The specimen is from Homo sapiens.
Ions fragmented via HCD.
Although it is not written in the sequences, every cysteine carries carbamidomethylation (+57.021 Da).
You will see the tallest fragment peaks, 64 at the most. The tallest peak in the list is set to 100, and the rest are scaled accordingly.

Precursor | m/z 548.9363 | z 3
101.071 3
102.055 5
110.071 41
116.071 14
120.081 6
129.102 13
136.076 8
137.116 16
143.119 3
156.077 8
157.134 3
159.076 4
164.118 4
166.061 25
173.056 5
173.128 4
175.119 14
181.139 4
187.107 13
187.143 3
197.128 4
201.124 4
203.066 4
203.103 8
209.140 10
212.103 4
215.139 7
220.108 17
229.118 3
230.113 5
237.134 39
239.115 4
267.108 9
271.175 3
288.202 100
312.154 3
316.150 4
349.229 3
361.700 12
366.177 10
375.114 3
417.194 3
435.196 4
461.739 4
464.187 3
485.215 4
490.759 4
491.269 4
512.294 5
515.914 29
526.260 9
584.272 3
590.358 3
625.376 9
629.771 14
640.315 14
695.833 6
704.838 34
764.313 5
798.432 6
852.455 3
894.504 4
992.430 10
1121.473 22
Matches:
1. VHELDEAEYRDIR (confidence 0.99)
Monoisotopic mass: 1643.7903 Da | Intensity explained: 55% | Bond coverage: 8 of 12 | Protein's organism: Homo sapiens | Order not fixed by the main ion series: L4-D5, A7-E8, Y9-D11
Marked peaks: 175.119 = y1; 288.202 = y2; 361.700 = y5 2+; 461.739 = y7 2+; 526.260 = y8 2+; 640.315 = y10 2+; 704.838 = y11 2+; 515.914 = y12 3+; 237.134 = b2; 366.177 = b3; 271.175 = y2-NH3; 695.833 = y11-H2O 2+; 209.140 = a2; 201.124 = int LD-CO; 229.118 = int LD; 239.115 = int HE-CO; 267.108 = int HE; 435.196 = int YRD; 102.055 = imm E; 110.071 = imm H; 136.076 = imm Y